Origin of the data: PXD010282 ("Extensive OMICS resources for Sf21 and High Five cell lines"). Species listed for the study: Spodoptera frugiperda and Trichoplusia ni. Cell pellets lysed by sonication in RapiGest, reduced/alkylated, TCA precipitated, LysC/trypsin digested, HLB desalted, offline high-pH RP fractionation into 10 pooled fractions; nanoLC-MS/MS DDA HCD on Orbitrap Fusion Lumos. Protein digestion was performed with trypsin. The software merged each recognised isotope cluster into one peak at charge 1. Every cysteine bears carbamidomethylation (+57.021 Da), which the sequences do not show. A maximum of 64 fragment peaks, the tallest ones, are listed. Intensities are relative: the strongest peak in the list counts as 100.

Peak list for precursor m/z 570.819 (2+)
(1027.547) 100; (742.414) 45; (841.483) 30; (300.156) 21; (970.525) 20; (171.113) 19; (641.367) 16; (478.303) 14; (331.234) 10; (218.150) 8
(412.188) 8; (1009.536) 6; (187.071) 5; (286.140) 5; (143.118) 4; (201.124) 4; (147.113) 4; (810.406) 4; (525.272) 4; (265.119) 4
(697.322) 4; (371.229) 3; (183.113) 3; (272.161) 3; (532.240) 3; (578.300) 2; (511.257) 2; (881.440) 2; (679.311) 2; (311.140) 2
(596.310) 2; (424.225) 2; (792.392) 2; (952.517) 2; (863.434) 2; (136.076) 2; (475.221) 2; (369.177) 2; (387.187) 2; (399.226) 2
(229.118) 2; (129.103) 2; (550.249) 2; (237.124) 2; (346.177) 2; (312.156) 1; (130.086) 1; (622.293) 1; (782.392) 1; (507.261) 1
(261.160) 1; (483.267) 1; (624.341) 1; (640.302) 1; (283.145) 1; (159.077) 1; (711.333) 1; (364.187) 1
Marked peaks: [(147.113, "y1"), (218.150, "y2"), (331.234, "y3"), (478.303, "y4"), (641.367, "y5"), (742.414, "y6"), (841.483, "y7"), (970.525, "y8"), (1027.547, "y9"), (171.113, "b2"), (300.156, "b3"), (399.226, "b4"), (810.406, "b7"), (129.103, "y1-H2O"), (130.086, "y1-NH3"), (201.124, "y2-NH3"), (624.341, "y5-NH3"), (952.517, "y8-H2O"), (1009.536, "y9-H2O"), (792.392, "b7-H2O"), (143.118, "a2"), (272.161, "a3"), (371.229, "a4"), (159.077, "int(GE-CO)"), (187.071, "int(GE)"), (229.118, "int(EV)"), (237.124, "int(TY-CO)"), (261.160, "int(FL)"), (265.119, "int(TY)"), (283.145, "int(YF-CO)"), (286.140, "int(GEV)"), (311.140, "int(YF)"), (346.177, "int(VTY-H2O)"), (364.187, "int(VTY)"), (387.187, "int(GEVT)"), (412.188, "int(TYF)"), (424.225, "int(YFL)"), (511.257, "int(VTYF)"), (525.272, "int(TYFL)"), (136.076, "imm Y")]
Best candidate: IGEVTYFLAK - 0.99
Mods: none; Molecular formula: C55H85N11O15; Matched intensity: 91%; Cleavages seen: 9 of 9; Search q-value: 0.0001; Protein: Uncharacterized protein LOC113498483 isoform X1 (LOC113498483, A0A7E5W108); Taxon: Trichoplusia ni; Precursor neutral mass: 1139.623 Da; Residues whose order the peaks leave open: none